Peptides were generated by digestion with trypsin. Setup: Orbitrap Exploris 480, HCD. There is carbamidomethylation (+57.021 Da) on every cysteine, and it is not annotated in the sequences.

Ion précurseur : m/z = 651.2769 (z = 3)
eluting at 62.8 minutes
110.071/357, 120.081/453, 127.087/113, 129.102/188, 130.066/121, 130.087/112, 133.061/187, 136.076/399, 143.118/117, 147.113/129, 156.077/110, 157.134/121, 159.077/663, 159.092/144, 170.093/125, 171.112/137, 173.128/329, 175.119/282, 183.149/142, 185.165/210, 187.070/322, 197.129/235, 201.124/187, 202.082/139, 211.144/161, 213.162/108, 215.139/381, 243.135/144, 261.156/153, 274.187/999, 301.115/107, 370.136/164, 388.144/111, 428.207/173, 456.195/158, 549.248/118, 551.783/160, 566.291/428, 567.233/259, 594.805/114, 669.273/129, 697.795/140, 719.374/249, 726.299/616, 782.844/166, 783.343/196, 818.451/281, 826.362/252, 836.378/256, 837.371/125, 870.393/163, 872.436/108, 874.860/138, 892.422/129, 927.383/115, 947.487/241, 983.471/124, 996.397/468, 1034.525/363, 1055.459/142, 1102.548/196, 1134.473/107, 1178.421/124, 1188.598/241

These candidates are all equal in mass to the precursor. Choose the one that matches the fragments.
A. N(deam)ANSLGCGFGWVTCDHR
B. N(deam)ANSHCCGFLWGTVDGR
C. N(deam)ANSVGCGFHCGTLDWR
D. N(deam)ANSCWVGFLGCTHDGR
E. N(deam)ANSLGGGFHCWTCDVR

E - N(deam)ANSLGGGFHCWTCDVR. The counts of b and y ions that match are 8 for A, 6 for B, 6 for C, 6 for D and 14 for E.

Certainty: good, 95%
Peak annotations: {"imm. H": 110.071, "imm. F": 120.081, "int. LG-CO": 143.118, "a2": 159.077, "imm. W": 159.092, "int. LG": 171.112, "int. SL-CO": 173.128, "y1": 175.119, "b2": 187.070, "int. SL": 201.124, "int. NS": 202.082, "y2": 274.187, "b3": 301.115, "b4-H2O": 370.136, "b4": 388.144, "y4": 549.248, "y8++": 567.233, "y10++": 669.273, "y11++": 697.795, "y12++": 726.299, "y13++": 782.844, "y13++ M+1": 783.343, "y14++": 826.362, "y6": 836.378, "y15-NH3++": 874.860, "y7": 996.397}